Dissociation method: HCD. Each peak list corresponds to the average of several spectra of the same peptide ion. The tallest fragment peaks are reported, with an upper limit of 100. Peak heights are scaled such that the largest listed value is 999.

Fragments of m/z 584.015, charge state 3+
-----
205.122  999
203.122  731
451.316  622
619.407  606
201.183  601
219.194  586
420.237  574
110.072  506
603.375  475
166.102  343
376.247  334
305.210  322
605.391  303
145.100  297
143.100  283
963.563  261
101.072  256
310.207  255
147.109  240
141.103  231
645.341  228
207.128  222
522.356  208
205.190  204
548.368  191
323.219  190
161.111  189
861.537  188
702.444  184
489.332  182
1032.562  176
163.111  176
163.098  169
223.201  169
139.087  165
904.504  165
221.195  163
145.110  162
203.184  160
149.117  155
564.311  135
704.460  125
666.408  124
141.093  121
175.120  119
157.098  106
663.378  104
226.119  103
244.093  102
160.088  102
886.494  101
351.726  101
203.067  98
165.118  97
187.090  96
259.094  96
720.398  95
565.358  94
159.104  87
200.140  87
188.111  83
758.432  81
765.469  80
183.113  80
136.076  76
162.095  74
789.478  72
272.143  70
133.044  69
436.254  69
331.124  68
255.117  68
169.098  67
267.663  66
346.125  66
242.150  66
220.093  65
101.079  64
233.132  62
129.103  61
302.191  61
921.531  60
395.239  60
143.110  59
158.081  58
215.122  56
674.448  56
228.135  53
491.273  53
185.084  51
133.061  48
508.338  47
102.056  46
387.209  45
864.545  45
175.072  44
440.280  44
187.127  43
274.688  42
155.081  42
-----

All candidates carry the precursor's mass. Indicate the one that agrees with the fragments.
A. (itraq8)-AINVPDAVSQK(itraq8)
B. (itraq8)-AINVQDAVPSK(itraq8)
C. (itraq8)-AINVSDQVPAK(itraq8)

C, which is (itraq8)-AINVSDQVPAK(itraq8). b and y ions matched: 7 for A, 5 for B and 11 for C.

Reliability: confident
Fragment annotation: immonium Q = 101.072; whole tag = 305.210; y3(2+) = 310.207; b1 = 376.247; y1 = 451.316; b2 = 489.332; y2 = 522.356; b3 = 603.375; y3 = 619.407; a4 = 674.448; b4 = 702.444; b5 = 789.478; b6-18 = 886.494; b6 = 904.504; b7 = 1032.562